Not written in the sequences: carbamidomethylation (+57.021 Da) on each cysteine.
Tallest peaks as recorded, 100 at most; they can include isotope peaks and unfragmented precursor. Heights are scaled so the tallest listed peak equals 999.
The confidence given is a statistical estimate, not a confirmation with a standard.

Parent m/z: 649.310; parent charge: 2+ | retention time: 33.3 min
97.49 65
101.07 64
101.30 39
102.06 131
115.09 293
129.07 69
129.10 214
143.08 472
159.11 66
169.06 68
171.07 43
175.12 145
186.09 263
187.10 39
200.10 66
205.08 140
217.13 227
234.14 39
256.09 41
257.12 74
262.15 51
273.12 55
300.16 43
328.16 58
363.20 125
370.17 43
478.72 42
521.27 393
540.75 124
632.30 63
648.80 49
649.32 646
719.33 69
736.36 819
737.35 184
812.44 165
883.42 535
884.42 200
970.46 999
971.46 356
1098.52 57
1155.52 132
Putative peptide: AAGQSFSQGTTSR
Confidence in the match: 0.99
Alternative assignments: none
Modified residues: none
Molecular formula: C52H84N18O21
Calculated monoisotopic mass: 1296.6058 Da
Bonds covered: 9 of 12
Taxon: Macaca mulatta
Residues the ladder does not order: S7-Q8, G9-T10
What each peak is:
ion	m/z
y9	970.46
y7	736.36
y8	883.42
b2	143.08
y5	521.27
y9 13C	971.46
a2	115.09
int. GQ	186.09
y8 13C	884.42
y1	175.12
y3	363.20
y10-H2O²⁺	540.75
int. AGQ	257.12
int. AG	129.07
y7-NH3	719.33
b3	200.10
immonium Q	101.07
y6-NH3	632.30
b4	328.16
y10	1098.52
int. GQS	273.12
y2	262.15

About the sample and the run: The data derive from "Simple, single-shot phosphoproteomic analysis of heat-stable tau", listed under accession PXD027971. Organisms in this study: Macaca mulatta and Rattus norvegicus. Recorded for this sample: material: dorsolateral prefrontal cortex; time: 19.5 years of age; age group: aged, low tau phosphorylation; extract: heat-stable fraction, total lysate (unenriched). Protease: trypsin. Data were collected on Q Exactive.